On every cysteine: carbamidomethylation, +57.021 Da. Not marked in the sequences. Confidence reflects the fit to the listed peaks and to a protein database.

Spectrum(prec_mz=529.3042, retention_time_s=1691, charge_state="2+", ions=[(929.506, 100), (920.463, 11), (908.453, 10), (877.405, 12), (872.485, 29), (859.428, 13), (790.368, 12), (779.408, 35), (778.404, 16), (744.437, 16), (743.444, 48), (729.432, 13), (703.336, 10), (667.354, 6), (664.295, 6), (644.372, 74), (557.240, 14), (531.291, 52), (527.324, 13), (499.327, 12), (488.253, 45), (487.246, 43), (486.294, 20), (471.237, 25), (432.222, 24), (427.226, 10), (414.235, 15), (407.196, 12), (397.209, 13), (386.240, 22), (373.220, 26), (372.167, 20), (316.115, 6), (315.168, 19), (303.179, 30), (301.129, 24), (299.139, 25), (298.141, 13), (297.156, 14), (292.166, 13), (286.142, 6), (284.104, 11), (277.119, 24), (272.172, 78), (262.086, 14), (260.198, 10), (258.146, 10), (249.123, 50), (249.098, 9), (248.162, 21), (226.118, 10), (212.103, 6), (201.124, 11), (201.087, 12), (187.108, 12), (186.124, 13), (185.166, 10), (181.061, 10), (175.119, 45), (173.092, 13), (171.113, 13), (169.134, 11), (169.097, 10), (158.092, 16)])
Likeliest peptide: KGEVIVEAGR
Posterior probability: 99%
Alternatives: -
Modified residues: none
Molecular formula: C45H80N14O15
Monoisotopic mass: 1056.5928 Da
Mass error: +1.0 ppm
Bond coverage: 8 of 9
Measured neutral mass: 1056.594 Da
Residues the ladder does not order: A8-G9
Assignments: 175.119 [y1], 303.179 [y3], 432.222 [y4], 531.291 [y5], 644.372 [y6], 743.444 [y7], 872.485 [y8], 929.506 [y9], 186.124 [b2], 315.168 [b3], 414.235 [b4], 527.324 [b5], 158.092 [y1-NH3], 169.097 [b2-NH3], 297.156 [b3-H2O], 298.141 [b3-NH3], 397.209 [b4-NH3], 386.240 [a4], 499.327 [a5], 286.142 [internal GEV]

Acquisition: Cleaved with trypsin. Tandem mass spectra were obtained on Q Exactive.